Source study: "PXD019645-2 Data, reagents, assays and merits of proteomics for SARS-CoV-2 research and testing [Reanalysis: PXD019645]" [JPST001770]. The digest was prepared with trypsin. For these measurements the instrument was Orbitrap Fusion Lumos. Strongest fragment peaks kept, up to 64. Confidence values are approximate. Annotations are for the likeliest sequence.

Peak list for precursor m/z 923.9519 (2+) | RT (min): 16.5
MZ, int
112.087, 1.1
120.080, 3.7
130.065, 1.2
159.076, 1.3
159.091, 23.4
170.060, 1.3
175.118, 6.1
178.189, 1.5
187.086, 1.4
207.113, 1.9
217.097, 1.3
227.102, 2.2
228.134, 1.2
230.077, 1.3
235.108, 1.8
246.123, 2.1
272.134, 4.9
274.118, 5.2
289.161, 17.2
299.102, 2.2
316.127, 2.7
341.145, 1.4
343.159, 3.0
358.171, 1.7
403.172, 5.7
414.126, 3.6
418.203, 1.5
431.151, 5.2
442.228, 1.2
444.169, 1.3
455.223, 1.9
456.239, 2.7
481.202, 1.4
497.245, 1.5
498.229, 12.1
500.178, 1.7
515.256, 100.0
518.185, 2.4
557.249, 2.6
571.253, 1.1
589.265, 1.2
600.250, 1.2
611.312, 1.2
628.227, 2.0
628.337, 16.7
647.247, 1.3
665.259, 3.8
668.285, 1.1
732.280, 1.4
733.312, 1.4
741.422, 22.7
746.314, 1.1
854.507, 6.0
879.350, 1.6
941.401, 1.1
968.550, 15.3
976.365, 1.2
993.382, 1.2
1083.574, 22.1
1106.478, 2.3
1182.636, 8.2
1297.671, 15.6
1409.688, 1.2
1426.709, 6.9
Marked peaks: 175.118 [y_1] | 289.161 [y_2] | 418.203 [y_3] | 515.256 [y_4] | 628.337 [y_5] | 741.422 [y_6] | 854.507 [y_7] | 968.550 [y_8] | 1083.574 [y_9] | 1182.636 [y_10] | 1297.671 [y_11] | 1426.709 [y_12] | 235.108 [b_2] | 665.259 [b_5] | 879.350 [b_7] | 993.382 [b_8] | 1106.478 [b_9] | 272.134 [y_2-NH3] | 497.245 [y_4-H2O] | 498.229 [y_4-NH3] | 611.312 [y_5-NH3] | 1409.688 [y_12-NH3] | 217.097 [b_2-H2O] | 403.172 [b_3-H2O] | 647.247 [b_5-H2O] | 746.314 [b_6-H2O] | 976.365 [b_8-NH3] | 207.113 [a_2] | 227.102 [internal PE] | 228.134 [internal NI] | 230.077 [internal DN] | 246.123 [internal SW-CO] | 274.118 [internal SW] | 316.127 [internal WE] | 341.145 [internal PEN] | 343.159 [internal DNI] | 442.228 [internal VDNI] | 444.169 [internal DVDN] | 518.185 [internal SWED] | 112.087 [imm R-NH3] | 120.080 [imm F] | 159.091 [imm W]
Rank 1: FSWEDVDNILIPENR, probability 99%
PTMs: none | Formula: C83H123N21O27 | Error: -0.3 ppm | Intensity explained: 89% | Cleavages seen: 13 of 14 | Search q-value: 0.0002 | Precursor neutral mass: 1845.889 Da